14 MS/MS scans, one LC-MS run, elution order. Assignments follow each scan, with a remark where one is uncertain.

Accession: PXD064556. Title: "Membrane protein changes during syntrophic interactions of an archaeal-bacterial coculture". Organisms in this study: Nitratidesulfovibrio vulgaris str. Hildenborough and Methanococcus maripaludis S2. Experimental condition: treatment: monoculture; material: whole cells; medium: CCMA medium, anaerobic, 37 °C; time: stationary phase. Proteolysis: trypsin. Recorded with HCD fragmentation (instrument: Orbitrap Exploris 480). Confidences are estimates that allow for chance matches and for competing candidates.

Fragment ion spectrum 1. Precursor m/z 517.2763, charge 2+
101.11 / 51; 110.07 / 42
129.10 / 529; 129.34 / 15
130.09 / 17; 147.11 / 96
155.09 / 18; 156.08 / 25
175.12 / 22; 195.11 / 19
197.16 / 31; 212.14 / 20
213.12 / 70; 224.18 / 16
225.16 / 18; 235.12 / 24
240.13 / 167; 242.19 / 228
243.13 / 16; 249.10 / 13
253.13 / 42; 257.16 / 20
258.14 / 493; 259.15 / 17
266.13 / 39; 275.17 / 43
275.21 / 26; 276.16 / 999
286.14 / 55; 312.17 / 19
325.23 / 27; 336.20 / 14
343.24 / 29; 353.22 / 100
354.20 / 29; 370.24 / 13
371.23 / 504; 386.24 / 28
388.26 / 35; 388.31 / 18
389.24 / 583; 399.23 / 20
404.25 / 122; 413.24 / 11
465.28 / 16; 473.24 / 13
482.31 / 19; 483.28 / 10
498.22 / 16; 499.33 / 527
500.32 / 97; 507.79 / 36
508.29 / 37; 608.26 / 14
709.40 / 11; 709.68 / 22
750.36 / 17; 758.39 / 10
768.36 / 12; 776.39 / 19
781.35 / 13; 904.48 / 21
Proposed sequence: unidentified
Measured neutral mass: 1032.538 Da

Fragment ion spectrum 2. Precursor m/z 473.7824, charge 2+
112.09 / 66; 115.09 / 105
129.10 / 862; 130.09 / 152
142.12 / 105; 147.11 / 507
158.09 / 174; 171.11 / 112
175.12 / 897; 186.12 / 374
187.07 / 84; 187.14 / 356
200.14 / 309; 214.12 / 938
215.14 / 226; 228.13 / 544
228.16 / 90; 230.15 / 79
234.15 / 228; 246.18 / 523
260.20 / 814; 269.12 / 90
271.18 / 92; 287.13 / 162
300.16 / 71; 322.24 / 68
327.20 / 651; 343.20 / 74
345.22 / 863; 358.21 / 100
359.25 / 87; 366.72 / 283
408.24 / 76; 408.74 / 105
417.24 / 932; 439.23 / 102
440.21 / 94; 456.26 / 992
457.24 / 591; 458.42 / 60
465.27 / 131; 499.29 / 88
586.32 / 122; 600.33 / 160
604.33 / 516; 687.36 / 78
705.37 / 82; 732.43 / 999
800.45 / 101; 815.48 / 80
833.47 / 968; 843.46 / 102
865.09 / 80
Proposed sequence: ITKEQISK (prob. 0.95)
Calculated monoisotopic mass: 945.5495 Da
Measured neutral mass: 945.550 Da
Annotation: 147.11 (y1), 234.15 (y2), 604.33 (y5), 732.43 (y6), 366.72 (y6^2), 833.47 (y7), 417.24 (y7^2), 215.14 (b2), 600.33 (b5), 800.45 (b7), 129.10 (y1-H2O), 130.09 (y1-NH3), 586.32 (y5-H2O), 408.24 (y7-H2O^2), 187.14 (a2), 465.27 (p-NH3^2), 499.29 (int KEQI)

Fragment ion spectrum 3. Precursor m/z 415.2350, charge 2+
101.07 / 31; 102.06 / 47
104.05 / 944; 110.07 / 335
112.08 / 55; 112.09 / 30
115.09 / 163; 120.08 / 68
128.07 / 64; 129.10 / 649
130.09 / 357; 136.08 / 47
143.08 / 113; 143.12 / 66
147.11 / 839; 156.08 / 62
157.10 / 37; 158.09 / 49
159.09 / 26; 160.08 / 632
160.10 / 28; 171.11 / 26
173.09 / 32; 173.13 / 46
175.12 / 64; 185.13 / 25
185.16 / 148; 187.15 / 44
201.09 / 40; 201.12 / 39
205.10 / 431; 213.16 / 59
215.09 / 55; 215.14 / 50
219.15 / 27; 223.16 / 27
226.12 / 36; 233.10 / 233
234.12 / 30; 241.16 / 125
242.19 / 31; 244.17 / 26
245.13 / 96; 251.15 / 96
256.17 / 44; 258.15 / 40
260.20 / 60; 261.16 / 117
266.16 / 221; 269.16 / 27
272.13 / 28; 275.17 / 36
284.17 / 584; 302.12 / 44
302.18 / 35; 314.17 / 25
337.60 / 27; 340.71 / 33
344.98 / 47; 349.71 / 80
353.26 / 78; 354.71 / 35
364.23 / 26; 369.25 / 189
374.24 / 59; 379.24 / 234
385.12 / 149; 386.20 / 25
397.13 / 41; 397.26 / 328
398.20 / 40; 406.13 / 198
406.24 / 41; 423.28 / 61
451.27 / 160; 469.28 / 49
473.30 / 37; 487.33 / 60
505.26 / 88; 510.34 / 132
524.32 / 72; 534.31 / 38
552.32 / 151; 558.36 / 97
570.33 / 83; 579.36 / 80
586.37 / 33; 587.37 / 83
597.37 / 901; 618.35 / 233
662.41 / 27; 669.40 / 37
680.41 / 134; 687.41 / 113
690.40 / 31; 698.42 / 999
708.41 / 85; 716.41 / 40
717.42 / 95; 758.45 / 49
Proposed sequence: MTSLLHK (prob. 0.65) or MTSLIHK (prob. 0.30)
The I/L forms fit the peaks equally well.
Measured neutral mass: 828.455 Da
Annotation under the best match: 147.11 (y1), 284.17 (y2), 397.26 (y3), 510.34 (y4), 597.37 (y5), 698.42 (y6), 349.71 (y6^2), 233.10 (b2), 129.10 (y1-H2O), 130.09 (y1-NH3), 266.16 (y2-H2O), 579.36 (y5-H2O), 680.41 (y6-H2O), 215.09 (b2-H2O), 302.12 (b3-H2O), 205.10 (a2), 173.13 (int SL-CO), 201.12 (int SL), 223.16 (int LH-CO), 251.15 (int LH), 451.27 (int SLLH), 104.05 (immonium M), 110.07 (immonium H)
Likely interfering peptide: AAEALINK (2+, m/z 415.24): 143.08 (b2), 261.16 (y2), 272.13 (b3), 374.24 (y3), 487.33 (y4), 558.36 (y5), 687.41 (y6)

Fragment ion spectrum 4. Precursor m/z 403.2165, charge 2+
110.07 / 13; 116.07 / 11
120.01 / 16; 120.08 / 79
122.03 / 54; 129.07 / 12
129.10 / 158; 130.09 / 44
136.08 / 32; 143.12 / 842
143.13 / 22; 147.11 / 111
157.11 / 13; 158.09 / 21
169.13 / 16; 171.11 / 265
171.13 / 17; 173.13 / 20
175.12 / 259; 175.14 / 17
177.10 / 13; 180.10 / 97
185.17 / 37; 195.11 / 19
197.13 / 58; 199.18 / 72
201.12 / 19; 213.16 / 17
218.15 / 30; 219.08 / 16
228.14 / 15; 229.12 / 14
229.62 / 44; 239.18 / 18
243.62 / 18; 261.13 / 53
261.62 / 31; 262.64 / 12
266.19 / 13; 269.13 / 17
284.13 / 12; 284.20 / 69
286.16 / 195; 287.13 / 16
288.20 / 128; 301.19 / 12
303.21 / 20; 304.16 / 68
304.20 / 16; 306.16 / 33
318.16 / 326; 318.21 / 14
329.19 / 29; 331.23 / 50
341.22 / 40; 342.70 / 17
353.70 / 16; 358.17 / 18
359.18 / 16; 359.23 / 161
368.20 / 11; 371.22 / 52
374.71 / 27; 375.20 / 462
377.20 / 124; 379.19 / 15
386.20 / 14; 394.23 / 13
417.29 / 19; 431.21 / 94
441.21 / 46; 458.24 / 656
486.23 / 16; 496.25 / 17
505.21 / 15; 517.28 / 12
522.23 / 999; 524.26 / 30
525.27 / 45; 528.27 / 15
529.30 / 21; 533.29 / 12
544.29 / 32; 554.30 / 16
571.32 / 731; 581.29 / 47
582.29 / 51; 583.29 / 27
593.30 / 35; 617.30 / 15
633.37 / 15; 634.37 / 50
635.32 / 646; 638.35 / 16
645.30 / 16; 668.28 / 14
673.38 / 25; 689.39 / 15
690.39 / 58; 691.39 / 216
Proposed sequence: GLIM(+15.99)AER (prob. 0.95)
Calculated monoisotopic mass: 804.4164 Da
Measured neutral mass: 804.418 Da
Annotation: 175.12 (y1), 304.16 (y2), 375.20 (y3), 522.23 (y4), 261.62 (y4^2), 635.32 (y5), 318.16 (y5^2), 374.71 (y6^2), 171.11 (b2), 284.20 (b3), 157.11 (y1-H2O), 158.09 (y1-NH3), 287.13 (y2-NH3), 358.17 (y3-NH3), 458.24 (y4-CH4SO), 505.21 (y4-NH3), 229.62 (y4-CH4SO^2), 571.32 (y5-CH4SO), 617.30 (y5-H2O), 286.16 (y5-CH4SO^2), 342.70 (y6-CH4SO^2), 266.19 (b3-H2O), 143.12 (a2), 219.08 (int M(+15.99)A), 261.13 (int IM(+15.99))

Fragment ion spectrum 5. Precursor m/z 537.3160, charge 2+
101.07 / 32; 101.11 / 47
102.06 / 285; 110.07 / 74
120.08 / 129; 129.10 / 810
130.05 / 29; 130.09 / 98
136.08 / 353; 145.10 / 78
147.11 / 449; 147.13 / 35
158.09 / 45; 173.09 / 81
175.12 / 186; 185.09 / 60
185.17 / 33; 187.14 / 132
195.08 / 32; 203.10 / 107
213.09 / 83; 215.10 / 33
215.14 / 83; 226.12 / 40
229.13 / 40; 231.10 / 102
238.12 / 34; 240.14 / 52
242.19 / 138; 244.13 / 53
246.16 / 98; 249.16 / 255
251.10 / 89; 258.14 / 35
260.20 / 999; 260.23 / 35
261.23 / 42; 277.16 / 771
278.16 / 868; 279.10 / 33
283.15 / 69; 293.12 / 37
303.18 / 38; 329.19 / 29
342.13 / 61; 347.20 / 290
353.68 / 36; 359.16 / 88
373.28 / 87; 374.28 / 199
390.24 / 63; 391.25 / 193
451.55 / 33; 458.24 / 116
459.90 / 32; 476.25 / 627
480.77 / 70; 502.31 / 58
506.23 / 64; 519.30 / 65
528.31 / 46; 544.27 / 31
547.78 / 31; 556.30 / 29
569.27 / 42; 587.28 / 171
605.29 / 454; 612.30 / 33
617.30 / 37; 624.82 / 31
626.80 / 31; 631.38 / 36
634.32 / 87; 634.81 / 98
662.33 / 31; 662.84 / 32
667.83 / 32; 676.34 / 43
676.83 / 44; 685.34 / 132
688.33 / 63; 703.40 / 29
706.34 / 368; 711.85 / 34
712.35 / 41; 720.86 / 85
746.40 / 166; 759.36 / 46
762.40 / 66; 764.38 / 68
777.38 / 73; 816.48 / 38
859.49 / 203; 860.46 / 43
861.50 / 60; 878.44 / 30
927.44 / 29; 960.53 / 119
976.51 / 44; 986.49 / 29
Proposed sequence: ITIDNEKLK (prob. 0.90)
Calculated monoisotopic mass: 1072.6128 Da
Measured neutral mass: 1072.617 Da
Annotation: 147.11 (y1), 260.20 (y2), 631.38 (y5), 746.40 (y6), 859.49 (y7), 960.53 (y8), 480.77 (y8^2), 215.14 (b2), 129.10 (y1-H2O), 130.09 (y1-NH3), 242.19 (y2-H2O), 187.14 (a2), 528.31 (p-H2O^2), 101.11 (immonium K), 102.06 (immonium E)
Likely interfering peptide: KDDFKKVDYETATEETAR (4+, m/z 537.26): 175.12 (y1), 244.13 (b2), 246.16 (y2), 347.20 (y3), 359.16 (b3), 476.25 (y4), 605.29 (y5), 634.32 (b5), 706.34 (y6), 777.38 (y7), 976.51 (b8)

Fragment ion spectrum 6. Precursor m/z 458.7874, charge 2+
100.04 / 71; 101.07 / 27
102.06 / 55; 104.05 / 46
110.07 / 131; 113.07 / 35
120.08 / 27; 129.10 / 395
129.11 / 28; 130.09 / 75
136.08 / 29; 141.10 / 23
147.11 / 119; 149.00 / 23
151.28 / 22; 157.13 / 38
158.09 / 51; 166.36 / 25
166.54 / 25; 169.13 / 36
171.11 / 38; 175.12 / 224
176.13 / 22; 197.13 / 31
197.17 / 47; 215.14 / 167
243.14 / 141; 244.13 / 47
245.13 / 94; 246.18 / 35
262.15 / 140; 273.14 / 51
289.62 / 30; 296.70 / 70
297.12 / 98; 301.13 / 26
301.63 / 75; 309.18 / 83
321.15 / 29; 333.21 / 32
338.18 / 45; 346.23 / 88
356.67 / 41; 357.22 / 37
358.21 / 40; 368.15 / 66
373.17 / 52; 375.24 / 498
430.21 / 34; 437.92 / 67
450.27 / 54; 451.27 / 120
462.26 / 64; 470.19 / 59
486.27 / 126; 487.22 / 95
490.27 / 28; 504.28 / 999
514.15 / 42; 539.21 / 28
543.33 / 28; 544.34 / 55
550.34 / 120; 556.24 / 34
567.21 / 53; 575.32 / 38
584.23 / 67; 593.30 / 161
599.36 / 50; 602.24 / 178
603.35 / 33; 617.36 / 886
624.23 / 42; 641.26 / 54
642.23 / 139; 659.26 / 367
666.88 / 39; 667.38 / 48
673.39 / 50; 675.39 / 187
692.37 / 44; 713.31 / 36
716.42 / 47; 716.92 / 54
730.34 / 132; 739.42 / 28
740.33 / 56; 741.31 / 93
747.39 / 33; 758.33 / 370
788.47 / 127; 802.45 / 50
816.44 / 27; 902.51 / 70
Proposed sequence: KLMGLQVK (prob. 0.85)
Calculated monoisotopic mass: 915.5576 Da
Measured neutral mass: 915.560 Da
Annotation: 147.11 (y1), 246.18 (y2), 544.34 (y5), 675.39 (y6), 788.47 (y7), 543.33 (b5), 129.10 (y1-H2O), 130.09 (y1-NH3), 450.27 (p-NH3^2), 101.07 (immonium Q), 104.05 (immonium M)
Likely interfering peptide: KDENDGVIEISR (3+, m/z 458.90): 175.12 (y1), 262.15 (y2), 373.17 (b3), 375.24 (y3), 487.22 (b4), 504.28 (y4), 602.24 (b5), 617.36 (y5), 659.26 (b6), 758.33 (b7)

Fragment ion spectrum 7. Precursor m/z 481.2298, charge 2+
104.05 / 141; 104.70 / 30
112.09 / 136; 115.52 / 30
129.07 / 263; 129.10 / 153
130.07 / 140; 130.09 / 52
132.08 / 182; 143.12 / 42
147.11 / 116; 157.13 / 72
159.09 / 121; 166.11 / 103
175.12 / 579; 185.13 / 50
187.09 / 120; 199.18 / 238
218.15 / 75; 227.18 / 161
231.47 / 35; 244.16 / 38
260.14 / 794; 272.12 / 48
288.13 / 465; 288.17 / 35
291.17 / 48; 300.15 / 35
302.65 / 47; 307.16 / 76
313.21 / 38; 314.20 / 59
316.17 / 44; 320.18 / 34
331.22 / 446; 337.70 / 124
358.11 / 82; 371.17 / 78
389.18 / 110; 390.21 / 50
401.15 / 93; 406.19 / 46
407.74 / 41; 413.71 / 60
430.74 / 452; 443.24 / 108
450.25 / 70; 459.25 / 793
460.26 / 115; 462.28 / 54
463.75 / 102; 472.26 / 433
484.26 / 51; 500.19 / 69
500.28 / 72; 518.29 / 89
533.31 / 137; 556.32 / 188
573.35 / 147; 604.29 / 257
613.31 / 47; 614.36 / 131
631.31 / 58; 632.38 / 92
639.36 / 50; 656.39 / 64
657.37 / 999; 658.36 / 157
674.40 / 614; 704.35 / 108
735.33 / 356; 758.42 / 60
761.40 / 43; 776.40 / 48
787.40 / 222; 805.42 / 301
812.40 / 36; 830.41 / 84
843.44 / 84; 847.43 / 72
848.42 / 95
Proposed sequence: no reliable match
Measured neutral mass: 960.445 Da
A peptide near this m/z would explain some peaks: TWTLERR (2+, m/z 481.27): 175.12 (y1), 288.13 (b2), 331.22 (y2), 389.18 (b3), 460.26 (y3), 573.35 (y4), 631.31 (b5), 674.40 (y5), 787.40 (b6)

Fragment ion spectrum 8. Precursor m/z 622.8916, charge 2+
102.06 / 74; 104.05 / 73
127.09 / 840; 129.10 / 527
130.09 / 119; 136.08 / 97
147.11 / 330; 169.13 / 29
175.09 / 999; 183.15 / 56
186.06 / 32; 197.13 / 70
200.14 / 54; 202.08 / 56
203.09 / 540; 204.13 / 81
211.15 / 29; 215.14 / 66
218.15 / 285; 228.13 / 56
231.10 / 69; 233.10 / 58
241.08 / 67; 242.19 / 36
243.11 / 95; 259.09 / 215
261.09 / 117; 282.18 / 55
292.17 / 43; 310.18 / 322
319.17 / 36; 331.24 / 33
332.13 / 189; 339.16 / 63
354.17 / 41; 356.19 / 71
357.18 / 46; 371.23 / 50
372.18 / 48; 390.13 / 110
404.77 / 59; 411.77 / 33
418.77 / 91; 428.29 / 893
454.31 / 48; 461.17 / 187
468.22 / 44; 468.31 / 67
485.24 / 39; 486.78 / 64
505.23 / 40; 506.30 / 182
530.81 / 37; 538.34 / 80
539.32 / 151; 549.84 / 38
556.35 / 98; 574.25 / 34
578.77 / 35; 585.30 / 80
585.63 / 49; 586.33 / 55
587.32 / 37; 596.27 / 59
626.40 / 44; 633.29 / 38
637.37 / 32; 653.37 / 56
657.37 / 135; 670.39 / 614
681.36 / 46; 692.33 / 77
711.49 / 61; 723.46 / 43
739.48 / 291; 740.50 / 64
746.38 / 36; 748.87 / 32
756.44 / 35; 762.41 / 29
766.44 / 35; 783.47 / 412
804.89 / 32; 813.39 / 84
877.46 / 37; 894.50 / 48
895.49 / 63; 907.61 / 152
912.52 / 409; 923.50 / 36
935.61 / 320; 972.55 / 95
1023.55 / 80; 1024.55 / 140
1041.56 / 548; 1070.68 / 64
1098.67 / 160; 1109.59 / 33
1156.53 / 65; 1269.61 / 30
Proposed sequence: KRLEVIPVYK (prob. 0.60)
Measured neutral mass: 1243.769 Da
Annotation: 147.11 (y1), 310.18 (y2), 506.30 (y4), 626.40 (b5), 739.48 (b6), 418.77 (b7^2), 935.61 (b8), 468.31 (b8^2), 1098.67 (b9), 549.84 (b9^2), 129.10 (y1-H2O), 130.09 (y1-NH3), 292.17 (y2-H2O), 711.49 (a6), 907.61 (a8), 1070.68 (a9), 102.06 (immonium E), 136.08 (immonium Y)
Likely interfering peptide: AMEEINQPIAK (2+, m/z 622.32): 203.09 (b2), 218.15 (y2), 331.24 (y3), 332.13 (b3), 428.29 (y4), 461.17 (b4), 556.35 (y5), 574.25 (b5), 670.39 (y6), 783.47 (y7), 912.52 (y8), 1041.56 (y9)

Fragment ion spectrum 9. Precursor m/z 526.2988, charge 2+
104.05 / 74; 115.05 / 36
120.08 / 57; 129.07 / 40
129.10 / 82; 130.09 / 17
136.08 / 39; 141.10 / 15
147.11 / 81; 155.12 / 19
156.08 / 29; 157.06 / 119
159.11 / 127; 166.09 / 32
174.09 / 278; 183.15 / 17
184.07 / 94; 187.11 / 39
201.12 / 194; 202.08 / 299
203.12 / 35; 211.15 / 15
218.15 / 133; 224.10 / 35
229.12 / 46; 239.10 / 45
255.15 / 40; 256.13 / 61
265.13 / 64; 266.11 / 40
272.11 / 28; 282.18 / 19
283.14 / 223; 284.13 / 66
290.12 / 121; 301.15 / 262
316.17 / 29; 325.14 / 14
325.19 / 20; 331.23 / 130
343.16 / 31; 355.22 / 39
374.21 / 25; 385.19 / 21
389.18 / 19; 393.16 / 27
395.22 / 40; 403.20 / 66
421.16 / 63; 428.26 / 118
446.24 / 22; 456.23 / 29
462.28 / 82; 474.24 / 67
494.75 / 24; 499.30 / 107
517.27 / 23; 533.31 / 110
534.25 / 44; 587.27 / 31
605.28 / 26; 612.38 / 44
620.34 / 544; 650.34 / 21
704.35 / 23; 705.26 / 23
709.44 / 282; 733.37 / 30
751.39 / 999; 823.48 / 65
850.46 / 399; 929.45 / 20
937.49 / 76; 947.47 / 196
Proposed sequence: DINPLAPVGR (prob. 0.75)
Measured neutral mass: 1050.583 Da
Annotation: 428.26 (y4), 499.30 (y5), 612.38 (y6), 709.44 (y7), 355.22 (y7^2), 823.48 (y8), 229.12 (b2), 343.16 (b3), 325.14 (b3-H2O), 201.12 (a2)
Likely interfering peptide: NSVMSAMLAK (2+, m/z 526.27): 147.11 (y1), 202.08 (b2), 218.15 (y2), 301.15 (b3), 331.23 (y3), 462.28 (y4), 533.31 (y5), 620.34 (y6), 751.39 (y7), 850.46 (y8), 937.49 (y9)

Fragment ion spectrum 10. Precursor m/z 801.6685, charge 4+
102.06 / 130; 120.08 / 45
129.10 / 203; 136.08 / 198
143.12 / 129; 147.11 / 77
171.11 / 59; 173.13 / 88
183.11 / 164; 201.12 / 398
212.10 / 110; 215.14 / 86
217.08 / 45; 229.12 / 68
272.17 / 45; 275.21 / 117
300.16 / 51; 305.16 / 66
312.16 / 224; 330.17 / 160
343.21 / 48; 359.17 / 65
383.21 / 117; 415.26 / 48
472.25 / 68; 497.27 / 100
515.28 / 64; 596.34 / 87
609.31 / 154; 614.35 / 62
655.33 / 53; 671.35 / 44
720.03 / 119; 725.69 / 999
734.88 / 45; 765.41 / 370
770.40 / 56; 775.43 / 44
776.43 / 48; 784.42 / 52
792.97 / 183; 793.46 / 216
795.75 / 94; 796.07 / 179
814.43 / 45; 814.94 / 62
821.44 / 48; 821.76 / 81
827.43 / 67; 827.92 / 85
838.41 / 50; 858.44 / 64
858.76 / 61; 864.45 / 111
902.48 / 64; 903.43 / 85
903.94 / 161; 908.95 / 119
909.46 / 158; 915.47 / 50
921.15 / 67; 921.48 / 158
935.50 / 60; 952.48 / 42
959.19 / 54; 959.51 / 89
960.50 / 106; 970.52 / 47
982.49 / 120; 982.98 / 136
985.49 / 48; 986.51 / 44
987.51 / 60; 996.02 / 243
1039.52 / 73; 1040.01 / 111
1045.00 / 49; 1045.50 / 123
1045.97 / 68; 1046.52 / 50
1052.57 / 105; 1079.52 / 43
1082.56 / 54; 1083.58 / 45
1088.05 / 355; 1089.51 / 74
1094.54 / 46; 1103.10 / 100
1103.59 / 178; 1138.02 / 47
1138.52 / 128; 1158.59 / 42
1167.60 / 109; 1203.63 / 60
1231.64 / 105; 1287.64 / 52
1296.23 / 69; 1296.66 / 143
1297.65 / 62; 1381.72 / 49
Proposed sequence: no peptide assigned
Measured neutral mass: 3202.645 Da

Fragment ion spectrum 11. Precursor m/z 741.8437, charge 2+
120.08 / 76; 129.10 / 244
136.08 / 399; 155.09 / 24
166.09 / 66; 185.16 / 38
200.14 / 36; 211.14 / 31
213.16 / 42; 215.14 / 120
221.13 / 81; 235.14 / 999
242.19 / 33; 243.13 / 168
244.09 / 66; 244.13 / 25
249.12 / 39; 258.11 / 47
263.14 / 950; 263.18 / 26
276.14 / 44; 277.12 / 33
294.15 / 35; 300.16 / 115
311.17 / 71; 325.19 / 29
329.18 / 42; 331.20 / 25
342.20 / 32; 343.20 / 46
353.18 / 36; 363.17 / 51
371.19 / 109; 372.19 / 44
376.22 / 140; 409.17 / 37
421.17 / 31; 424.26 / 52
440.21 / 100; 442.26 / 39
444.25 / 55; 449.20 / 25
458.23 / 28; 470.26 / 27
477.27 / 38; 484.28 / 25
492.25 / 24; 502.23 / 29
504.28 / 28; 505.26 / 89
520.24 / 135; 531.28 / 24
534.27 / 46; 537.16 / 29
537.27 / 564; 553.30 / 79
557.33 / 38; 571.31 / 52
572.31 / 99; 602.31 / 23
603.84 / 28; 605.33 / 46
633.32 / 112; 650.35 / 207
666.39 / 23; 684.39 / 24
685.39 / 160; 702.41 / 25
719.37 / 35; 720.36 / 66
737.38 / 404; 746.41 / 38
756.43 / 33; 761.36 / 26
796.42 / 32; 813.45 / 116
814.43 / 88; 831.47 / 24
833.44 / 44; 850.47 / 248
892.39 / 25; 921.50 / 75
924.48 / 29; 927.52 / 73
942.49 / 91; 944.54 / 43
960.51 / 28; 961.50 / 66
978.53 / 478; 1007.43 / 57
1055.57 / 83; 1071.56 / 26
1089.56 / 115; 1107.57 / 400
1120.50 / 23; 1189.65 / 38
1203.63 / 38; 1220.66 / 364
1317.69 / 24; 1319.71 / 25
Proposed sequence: unidentified
Measured neutral mass: 1481.673 Da
A peptide near this m/z would explain some peaks: YVIEGALSIKDQF (2+, m/z 741.90): 166.09 (y1), 263.14 (b2), 294.15 (y2), 376.22 (b3), 409.17 (y3), 505.26 (b4), 537.27 (y4), 633.32 (b6), 650.35 (y5), 737.38 (y6), 746.41 (b7), 833.44 (b8), 850.47 (y7), 921.50 (y8), 978.53 (y9), 1107.57 (y10), 1189.65 (b11), 1220.66 (y11), 1319.71 (y12)

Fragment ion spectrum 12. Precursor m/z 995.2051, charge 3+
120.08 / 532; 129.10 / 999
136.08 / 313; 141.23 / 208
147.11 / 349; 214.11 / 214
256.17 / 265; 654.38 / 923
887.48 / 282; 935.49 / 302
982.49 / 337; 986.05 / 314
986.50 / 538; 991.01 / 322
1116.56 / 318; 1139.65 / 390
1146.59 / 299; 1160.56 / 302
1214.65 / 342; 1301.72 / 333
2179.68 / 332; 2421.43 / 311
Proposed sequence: unassigned
Measured neutral mass: 2982.593 Da

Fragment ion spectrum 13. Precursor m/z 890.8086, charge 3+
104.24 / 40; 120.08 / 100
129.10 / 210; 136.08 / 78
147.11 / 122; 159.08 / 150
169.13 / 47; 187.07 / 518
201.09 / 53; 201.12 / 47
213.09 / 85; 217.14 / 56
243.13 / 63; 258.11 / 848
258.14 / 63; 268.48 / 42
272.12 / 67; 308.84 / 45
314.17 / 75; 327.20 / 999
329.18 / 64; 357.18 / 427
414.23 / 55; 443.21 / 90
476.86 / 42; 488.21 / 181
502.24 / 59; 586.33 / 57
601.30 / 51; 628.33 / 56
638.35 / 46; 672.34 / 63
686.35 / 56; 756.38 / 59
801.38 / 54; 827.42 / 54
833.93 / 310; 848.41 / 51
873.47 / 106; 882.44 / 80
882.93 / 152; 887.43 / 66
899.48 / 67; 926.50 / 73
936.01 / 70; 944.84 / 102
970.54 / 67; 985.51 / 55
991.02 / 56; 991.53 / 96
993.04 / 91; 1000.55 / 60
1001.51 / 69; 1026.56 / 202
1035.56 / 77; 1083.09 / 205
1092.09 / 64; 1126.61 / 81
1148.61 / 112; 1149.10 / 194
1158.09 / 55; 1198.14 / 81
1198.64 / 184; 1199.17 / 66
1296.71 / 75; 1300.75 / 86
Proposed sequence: no confident match
Measured neutral mass: 2669.404 Da

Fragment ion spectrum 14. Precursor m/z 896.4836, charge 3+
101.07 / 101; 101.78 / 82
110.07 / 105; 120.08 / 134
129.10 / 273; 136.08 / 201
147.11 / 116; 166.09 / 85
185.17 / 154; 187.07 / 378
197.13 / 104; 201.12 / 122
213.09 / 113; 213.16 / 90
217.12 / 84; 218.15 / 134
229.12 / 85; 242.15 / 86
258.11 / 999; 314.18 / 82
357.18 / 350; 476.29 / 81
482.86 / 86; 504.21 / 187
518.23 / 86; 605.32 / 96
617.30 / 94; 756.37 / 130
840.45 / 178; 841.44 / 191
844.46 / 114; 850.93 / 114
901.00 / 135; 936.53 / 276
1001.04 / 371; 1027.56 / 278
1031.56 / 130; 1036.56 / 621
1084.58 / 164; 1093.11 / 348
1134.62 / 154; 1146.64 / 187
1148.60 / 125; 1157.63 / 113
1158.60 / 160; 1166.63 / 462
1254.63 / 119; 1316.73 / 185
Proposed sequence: no confident match
Measured neutral mass: 2686.429 Da